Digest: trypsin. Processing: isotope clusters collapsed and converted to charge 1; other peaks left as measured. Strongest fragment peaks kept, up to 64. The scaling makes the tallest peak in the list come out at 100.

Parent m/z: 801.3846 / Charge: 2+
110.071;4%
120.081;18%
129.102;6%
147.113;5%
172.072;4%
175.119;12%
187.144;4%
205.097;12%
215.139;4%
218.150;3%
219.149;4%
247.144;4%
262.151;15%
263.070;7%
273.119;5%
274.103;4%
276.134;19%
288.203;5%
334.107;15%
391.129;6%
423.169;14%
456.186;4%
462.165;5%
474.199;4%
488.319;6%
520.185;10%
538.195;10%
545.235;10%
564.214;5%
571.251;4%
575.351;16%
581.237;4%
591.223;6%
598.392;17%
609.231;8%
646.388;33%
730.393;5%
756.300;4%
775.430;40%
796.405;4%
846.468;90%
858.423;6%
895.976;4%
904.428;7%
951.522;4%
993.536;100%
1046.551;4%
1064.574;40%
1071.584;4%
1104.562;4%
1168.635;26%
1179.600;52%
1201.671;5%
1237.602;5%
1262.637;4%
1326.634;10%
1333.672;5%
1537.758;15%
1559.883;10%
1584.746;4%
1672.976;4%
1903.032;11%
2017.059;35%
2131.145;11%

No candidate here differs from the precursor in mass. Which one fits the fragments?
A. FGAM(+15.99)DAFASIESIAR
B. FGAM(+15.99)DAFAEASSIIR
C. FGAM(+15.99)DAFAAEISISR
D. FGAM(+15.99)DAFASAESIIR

B; FGAM(+15.99)DAFAEASSIIR.

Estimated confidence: 99%
What each peak is:
- 120.081: F immonium
- 175.119: y1
- 205.097: b2
- 263.070: M(+15.99)D internal
- 276.134: b3
- 288.203: y2
- 334.107: AM(+15.99)D internal
- 391.129: GAM(+15.99)D internal
- 423.169: b4
- 474.199: b5-CH4SO
- 488.319: y4
- 520.185: b5-H2O
- 538.195: b5
- 545.235: b6-CH4SO
- 575.351: y5
- 581.237: a6
- 591.223: b6-H2O
- 609.231: b6
- 646.388: y6
- 756.300: b7
- 775.430: y7
- 846.468: y8
- 993.536: y9
- 1064.574: y10
- 1179.600: y11
- 1262.637: y12-CH4SO
- 1326.634: y12
- 1333.672: y13-CH4SO